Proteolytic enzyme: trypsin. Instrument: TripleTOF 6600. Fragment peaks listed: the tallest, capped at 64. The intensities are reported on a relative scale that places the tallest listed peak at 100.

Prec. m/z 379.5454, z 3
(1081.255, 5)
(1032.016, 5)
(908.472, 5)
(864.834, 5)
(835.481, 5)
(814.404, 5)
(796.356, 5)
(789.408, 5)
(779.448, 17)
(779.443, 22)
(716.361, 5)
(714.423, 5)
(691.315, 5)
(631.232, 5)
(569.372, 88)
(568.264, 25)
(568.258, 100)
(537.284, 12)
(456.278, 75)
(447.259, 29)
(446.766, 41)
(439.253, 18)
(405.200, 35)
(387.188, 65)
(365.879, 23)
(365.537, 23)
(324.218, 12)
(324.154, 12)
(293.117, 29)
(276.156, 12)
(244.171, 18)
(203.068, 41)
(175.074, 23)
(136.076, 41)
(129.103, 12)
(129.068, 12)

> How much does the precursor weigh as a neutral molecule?
Neutral mass: 1135.614 Da; formula: (m/z − 1.00728) × 3.

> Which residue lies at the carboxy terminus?
Lysine (K).

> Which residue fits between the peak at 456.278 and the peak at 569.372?
A residue mass of 113.084, that of leucine or isoleucine (L/I), matches the observed gap of 113.094.

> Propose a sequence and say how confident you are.
KVLDIYEEK - 0.98

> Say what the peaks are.
y1-H2O at 129.103, Imm-Y at 136.076, y2 at 276.156, internal YE at 293.117, y3-H2O at 387.188, y3 at 405.200, b4-NH3 at 439.253, b4 at 456.278, y4 at 568.264, b5 at 569.372, b6-H2O at 714.423

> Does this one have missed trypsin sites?
The count is 1, after K1.

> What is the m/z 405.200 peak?
The peak at m/z 405.200 belongs to y3, i.e. the last 3 residues (EEK), charge 1+.

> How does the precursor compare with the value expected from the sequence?
Computed m/z 379.5448, giving +1.7 ppm error.